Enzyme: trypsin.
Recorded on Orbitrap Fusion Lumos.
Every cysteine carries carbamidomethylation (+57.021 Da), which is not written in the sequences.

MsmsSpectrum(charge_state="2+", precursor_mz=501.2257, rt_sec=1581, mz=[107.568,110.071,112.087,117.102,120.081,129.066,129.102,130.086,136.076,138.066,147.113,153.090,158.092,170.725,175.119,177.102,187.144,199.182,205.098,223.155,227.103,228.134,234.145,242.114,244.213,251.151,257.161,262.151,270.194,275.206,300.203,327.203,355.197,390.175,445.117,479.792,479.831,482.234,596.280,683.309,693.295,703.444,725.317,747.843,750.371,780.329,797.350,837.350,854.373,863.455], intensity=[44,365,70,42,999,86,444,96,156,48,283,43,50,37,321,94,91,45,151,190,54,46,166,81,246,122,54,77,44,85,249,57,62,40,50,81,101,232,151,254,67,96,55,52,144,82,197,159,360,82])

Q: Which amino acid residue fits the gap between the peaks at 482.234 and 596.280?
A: Difference 114.046, in line with asparagine (N) (residue mass 114.043).

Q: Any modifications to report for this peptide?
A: Modifications to report: none.

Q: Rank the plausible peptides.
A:
1) FGNSNGYSR [high, 99%]

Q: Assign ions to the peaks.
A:
y1 +R 175.119
y2 +S 262.151
y4 +GY 482.234
y5 +N 596.280
y6 +S 683.309
y7 +N 797.350
y8 +G 854.373
b2 +FG 205.098
y1-NH3 158.092
y7-NH3 780.329
y7-H2O^2 390.175
y8-NH3 837.350
a2 177.102
Imm-R-NH3 112.087
Imm-F 120.081
Imm-Y 136.076

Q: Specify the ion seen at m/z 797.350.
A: m/z: 797.350 | Ion: y7 | Description: the last 7 residues (NSNGYSR), charge 1+

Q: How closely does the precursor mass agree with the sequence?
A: By calculation the m/z is 501.2254, which means an error of +0.6 ppm.